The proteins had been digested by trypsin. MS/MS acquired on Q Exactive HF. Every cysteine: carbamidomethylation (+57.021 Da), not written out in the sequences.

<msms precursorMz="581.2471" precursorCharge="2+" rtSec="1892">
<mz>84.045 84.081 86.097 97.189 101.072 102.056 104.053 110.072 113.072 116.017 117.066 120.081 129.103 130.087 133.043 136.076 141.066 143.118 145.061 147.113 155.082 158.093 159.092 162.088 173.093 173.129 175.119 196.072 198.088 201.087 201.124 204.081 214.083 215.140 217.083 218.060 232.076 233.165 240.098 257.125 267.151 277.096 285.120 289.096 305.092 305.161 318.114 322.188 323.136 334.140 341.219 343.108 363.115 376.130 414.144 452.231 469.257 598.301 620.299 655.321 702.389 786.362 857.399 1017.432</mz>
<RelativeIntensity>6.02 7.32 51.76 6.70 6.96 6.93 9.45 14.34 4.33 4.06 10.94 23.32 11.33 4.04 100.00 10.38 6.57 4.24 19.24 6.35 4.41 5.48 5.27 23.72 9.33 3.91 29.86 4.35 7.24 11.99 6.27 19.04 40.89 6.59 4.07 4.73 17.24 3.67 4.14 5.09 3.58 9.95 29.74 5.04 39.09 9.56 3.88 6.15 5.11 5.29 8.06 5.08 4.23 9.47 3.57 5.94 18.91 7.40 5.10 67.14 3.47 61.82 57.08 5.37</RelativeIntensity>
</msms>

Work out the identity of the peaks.
mz,ion
175.119,y1 +R
322.188,y2 +F
469.257,y3 +F
598.301,y4 +E
655.321,y5 +G
786.362,y6 +M
857.399,y7 +A
1017.432,y8 +C
145.061,b2 +SG
305.092,b3 +C
376.130,b4 +A
158.093,y1-NH3
305.161,y2-NH3
452.231,y3-NH3
117.066,a2
277.096,a3
204.081,internal-CA-CO
218.060,internal-GC
232.076,internal-CA
289.096,internal-GCA
318.114,internal-MGE
334.140,internal-GEF
363.115,internal-CAM
84.045,E-H2O immonium
102.056,E immonium
104.053,M immonium
120.081,F immonium
133.043,C(cam) immonium

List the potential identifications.
SGCAMGEFFR (prob. 0.99)

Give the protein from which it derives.
ATP synthase subunit alpha (HERILL_LOCUS1258, A0A7R8UBY5, Hermetia illucens), residues 291 to 300.

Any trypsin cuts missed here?
No, none.

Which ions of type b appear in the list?
b2, b3 and b4.